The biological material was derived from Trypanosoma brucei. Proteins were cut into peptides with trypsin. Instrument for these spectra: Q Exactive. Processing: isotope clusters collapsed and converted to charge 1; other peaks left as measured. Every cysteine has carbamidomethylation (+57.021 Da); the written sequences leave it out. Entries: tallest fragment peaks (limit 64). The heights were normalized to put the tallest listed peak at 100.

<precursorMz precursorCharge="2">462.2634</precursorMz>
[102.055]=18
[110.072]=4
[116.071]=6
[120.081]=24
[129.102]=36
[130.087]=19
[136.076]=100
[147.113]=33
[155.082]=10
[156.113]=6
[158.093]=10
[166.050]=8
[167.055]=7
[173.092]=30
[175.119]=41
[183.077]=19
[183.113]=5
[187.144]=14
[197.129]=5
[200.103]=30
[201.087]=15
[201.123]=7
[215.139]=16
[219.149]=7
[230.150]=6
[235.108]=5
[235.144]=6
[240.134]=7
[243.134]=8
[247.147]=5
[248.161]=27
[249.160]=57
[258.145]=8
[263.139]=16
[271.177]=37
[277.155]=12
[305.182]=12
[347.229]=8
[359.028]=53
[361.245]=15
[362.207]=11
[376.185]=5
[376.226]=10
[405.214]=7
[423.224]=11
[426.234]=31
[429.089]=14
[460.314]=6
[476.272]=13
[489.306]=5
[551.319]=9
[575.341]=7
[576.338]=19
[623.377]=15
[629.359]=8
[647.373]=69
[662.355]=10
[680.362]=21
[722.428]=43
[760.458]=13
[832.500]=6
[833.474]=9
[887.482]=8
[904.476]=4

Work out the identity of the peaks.
y1 +K 147.113
y2 +T 248.161
y3 +G 305.182
y5 +LA 489.306
y6 +S 576.338
y7 +A 647.373
y8 +L 760.458
b2 +YL 277.155
y1-H2O 129.102
y1-NH3 130.087
y2-H2O 230.150
y7-H2O 629.359
a2 249.160
Y immonium 136.076

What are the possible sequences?
1. YLASLAGTK (confidence 99%)

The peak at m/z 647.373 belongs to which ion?
The ion at m/z 647.373 is y7, corresponding to the last 7 residues (ASLAGTK), charge 1+.

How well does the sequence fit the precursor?
From the calculated m/z, 462.2635, an error of -0.1 ppm follows.

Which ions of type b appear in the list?
b2.